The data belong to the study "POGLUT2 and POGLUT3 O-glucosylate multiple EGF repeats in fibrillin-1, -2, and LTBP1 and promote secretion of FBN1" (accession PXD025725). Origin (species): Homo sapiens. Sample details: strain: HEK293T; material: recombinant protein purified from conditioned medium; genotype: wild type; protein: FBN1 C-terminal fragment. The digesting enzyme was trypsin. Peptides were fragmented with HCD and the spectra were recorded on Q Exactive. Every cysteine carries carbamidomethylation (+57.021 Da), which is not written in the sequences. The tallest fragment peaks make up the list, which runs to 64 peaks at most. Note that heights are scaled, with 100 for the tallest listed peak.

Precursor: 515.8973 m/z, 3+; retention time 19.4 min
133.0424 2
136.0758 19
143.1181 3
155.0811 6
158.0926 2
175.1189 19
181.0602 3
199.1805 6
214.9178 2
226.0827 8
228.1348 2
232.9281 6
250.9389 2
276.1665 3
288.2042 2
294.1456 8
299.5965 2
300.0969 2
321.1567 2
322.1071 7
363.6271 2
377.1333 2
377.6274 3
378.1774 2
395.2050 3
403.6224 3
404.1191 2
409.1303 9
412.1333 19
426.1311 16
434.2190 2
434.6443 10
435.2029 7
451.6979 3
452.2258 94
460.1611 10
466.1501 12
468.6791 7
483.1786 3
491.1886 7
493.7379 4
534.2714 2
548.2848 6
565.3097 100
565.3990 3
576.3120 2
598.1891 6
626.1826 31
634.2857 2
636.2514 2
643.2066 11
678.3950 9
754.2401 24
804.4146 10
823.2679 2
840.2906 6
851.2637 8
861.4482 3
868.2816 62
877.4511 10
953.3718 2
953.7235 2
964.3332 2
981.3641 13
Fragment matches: no assignments
Putative peptide: no peptide assigned